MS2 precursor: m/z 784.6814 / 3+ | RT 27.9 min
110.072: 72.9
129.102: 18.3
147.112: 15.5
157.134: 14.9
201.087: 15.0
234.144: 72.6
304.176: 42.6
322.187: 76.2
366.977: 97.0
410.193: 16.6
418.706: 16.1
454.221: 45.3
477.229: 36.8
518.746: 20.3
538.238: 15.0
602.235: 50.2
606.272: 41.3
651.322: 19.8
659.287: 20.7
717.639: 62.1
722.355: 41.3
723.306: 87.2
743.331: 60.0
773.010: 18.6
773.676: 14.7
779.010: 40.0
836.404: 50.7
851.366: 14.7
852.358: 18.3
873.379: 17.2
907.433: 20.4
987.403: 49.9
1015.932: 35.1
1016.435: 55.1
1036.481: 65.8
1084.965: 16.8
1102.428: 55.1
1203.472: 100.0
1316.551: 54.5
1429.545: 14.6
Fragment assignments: 147.112 [y1] | 234.144 [y2] | 477.229 [y4] | 606.272 [y5] | 743.331 [y6] | 987.403 [y8] | 1102.428 [y9] | 1203.472 [y10] | 602.235 [y10^2] | 1316.551 [y11] | 723.306 [y12^2] | 851.366 [y15^2] | 1015.932 [y18^2] | 322.187 [b3] | 651.322 [b6] | 722.355 [b7] | 836.404 [b8] | 418.706 [b8^2] | 907.433 [b9] | 454.221 [b9^2] | 1036.481 [b10] | 518.746 [b10^2] | 129.102 [y1-H2O] | 304.176 [b3-H2O] | 410.193 [b8-NH3^2] | 157.134 [a2] | 779.010 [precursor-NH3^3] | 201.087 [int. AE] | 110.072 [imm H] | 1016.435 [y18^2 M+1]
Call: ALHSNQANAELTDDEHENESK
Posterior probability: 99%
Molecular formula: C94H146N30O41
Calculated mass: 2351.0262 Da
Error: -1.6 ppm
Share of listed intensity explained: 82%
Species: Homo sapiens
Order not shown by the fragments: A1-H3, S4-Q6, D14-E15, N18-E19

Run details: Taxon: Homo sapiens. The proteins had been digested by trypsin. For these spectra the fragmentation method was HCD.